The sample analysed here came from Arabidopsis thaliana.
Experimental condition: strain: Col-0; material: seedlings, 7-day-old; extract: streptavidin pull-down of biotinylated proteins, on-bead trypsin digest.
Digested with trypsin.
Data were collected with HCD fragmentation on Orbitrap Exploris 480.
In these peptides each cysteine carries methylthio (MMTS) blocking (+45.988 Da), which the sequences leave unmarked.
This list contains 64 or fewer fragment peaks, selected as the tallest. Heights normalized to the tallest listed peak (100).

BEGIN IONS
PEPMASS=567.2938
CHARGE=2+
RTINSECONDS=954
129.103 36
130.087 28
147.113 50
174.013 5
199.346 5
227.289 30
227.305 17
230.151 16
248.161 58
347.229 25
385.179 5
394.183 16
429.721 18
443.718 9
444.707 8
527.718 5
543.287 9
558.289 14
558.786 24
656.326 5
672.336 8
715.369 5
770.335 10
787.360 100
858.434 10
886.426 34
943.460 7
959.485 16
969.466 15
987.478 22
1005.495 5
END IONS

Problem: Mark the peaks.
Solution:
147.113: y1
248.161: y2
347.229: y3
543.287: b4
672.336: b5
787.360: b6
394.183: b6^2
886.426: b7
443.718: b7^2
987.478: b8
129.103: y1-18
130.087: y1-17
230.151: y2-18
770.335: b6-17
385.179: b6-18^2
969.466: b8-18
858.434: a7
959.485: a8
558.289: p-18^2
558.786: p-17^2

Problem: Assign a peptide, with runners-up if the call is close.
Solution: RKEEEDVTK (prob. 95%)

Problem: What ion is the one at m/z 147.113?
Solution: m/z 147.113 is identified as y1, representing the last residue (K), charge 1+.

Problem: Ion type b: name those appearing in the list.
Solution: b4, b5, b6, b7 and b8.

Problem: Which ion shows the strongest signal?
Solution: The ion observed at m/z 787.360 is b6. It represents the first 6 residues (RKEEED), charge 1+.

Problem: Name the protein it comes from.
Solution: Pre-mRNA-splicing factor (At3g49601, B3H6J5), residues 423 to 431 (not unique: other genes encoding it, 1).